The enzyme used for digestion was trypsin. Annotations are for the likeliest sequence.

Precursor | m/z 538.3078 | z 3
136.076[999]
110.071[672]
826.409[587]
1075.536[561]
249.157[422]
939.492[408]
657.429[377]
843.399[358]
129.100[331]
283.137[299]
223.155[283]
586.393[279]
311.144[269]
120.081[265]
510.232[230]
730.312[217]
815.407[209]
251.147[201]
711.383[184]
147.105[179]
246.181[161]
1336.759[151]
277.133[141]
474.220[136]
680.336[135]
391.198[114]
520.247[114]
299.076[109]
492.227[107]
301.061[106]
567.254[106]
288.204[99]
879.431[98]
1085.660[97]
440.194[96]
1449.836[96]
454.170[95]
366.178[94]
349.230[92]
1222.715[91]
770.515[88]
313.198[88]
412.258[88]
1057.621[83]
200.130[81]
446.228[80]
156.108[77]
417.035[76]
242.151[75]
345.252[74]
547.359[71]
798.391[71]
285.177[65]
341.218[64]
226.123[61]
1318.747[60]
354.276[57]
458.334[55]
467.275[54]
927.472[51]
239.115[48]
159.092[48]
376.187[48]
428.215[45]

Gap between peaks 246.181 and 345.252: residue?
Here the gap is 99.071, a match for valine (V) with its residue mass of 99.068.

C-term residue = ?
K (lysine).

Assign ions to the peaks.
246.181,y2 +VK
345.252,y3 +V
458.334,y4 +L
586.393,y6 +GA
657.429,y7 +A
770.515,y8 +L
1085.660,y11 +SDL
1222.715,y12 +H
1336.759,y14 +GG
1449.836,y15 +L
391.198,b4
730.312,b7 +HSD
843.399,b8 +L
1318.747,y14-H2O
249.157,a2
815.407,a8
242.151,LAG internal
341.218,GALV internal
110.071,immonium H
136.076,immonium Y

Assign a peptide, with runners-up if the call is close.
YLGGHSDLLAGALVVK
Reliability: 99%
Next best: none in contention